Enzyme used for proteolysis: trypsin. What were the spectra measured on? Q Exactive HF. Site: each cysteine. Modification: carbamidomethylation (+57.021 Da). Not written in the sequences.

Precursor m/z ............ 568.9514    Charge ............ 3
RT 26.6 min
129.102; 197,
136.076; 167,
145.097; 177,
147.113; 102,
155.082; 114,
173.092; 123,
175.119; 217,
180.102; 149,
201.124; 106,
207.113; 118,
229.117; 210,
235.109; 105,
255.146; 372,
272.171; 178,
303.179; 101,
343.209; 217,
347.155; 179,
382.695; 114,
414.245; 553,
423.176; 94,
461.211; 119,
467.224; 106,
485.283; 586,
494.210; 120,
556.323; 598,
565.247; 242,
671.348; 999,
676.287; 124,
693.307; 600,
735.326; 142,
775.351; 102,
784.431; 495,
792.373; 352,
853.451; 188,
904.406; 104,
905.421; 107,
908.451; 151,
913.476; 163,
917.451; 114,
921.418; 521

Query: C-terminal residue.
That is arginine (R).

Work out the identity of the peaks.
175.119  y(1) +R
272.171  y(2) +P
343.209  y(3) +A
414.245  y(4) +A
485.283  y(5) +A
556.323  y(6) +A
671.348  y(7) +D
784.431  y(8) +I
913.476  y(9) +E
423.176  b(4)
494.210  b(5) +A
565.247  b(6) +A
693.307  b(7) +Q
347.155  b(7)++
792.373  b(8) +V
921.418  b(9) +E
461.211  b(9)++
255.146  y(2)-NH3
676.287  b(7)-NH3
775.351  b(8)-NH3
201.124  int VE-CO
229.117  int VE

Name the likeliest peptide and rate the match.
NNGHAAQVEIDAAAAPR - firm

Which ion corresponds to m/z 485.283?
The ion y(5) gives the peak at m/z 485.283; it corresponds to the last 5 residues (AAAPR), charge 1+.

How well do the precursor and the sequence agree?
Error in ppm: -0.9 (calculated m/z 568.9519).